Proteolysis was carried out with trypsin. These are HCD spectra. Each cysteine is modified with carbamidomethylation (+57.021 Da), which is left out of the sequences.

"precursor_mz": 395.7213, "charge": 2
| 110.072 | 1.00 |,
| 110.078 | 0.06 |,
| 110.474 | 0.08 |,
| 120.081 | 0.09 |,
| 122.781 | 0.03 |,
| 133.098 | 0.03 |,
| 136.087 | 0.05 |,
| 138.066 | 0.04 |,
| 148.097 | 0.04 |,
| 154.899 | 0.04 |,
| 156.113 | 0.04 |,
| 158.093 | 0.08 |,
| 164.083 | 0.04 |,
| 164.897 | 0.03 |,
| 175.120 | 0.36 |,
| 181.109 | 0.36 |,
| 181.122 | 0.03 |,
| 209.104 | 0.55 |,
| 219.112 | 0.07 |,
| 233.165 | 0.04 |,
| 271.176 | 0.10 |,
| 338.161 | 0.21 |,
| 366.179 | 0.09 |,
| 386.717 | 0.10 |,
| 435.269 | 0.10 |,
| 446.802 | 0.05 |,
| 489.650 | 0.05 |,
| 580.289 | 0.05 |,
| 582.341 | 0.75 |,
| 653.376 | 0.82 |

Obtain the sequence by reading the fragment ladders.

A neutral mass of 789.428 Da follows from the precursor at m/z 395.7213 with charge 2+.

y series, C-terminal residue first, counted from water plus a proton (19.018):
y1 175.120: +156.102 = R
y3 435.269: +260.149 = a gap that could be F + L/I
y4 582.341: +147.072 = F
y5 653.376: +71.035 = A
What is left from the last y ion to MH+: 137.06 = H

Result: HAF[gap 260.149]R, incomplete where a mass is shown.

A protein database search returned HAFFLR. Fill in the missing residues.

Gap 260.149 -> FL (260.152)
The whole peptide comes to 789.429 Da, against 789.428 measured.

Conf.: probable, 95%
Peak labels:
- 110.072: H immonium
- 120.081: F immonium
- 158.093: y1-NH3
- 175.120: y1
- 181.109: a2
- 209.104: b2
- 219.112: AF internal
- 271.176: y2-NH3
- 338.161: b3-H2O
- 366.179: AFF internal
- 386.717: prec-H2O 2+
- 435.269: y3
- 582.341: y4
- 653.376: y5